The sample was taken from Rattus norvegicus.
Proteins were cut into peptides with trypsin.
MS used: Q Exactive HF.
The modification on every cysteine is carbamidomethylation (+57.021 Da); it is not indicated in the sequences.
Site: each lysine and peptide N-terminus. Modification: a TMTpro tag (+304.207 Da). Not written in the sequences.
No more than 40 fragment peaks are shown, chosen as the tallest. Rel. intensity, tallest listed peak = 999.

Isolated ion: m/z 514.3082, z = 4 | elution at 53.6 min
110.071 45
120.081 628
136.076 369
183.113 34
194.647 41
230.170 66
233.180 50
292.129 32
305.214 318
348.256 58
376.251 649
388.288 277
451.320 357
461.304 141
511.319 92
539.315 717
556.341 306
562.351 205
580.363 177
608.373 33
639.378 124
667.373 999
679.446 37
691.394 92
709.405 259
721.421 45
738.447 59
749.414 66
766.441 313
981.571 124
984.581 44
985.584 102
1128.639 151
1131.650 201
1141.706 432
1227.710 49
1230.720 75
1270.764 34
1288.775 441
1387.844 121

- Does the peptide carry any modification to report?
  The answer is no.

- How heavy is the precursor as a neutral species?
  2053.204 Da, where the mass equals 4 times (m/z − 1.00728).

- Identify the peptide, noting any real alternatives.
  AYQVFKEEK
Conf.: 99%
Other possibilities: -

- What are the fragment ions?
  120.081: imm(F)
136.076: imm(Y)
292.129: int. YQ
305.214: whole tag
348.256: a1
376.251: b1
451.320: y1
511.319: a2
539.315: b2
562.351: y2-H2O
580.363: y2
639.378: a3
667.373: b3
679.446: int. VFK
691.394: y3-H2O
709.405: y3
738.447: a4
749.414: b4-NH3
766.441: b4
1141.706: y4
1270.764: y5-H2O
1288.775: y5
1387.844: y6

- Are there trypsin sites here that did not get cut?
  1, namely after K6.

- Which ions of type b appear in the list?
  b1, b2, b3 and b4.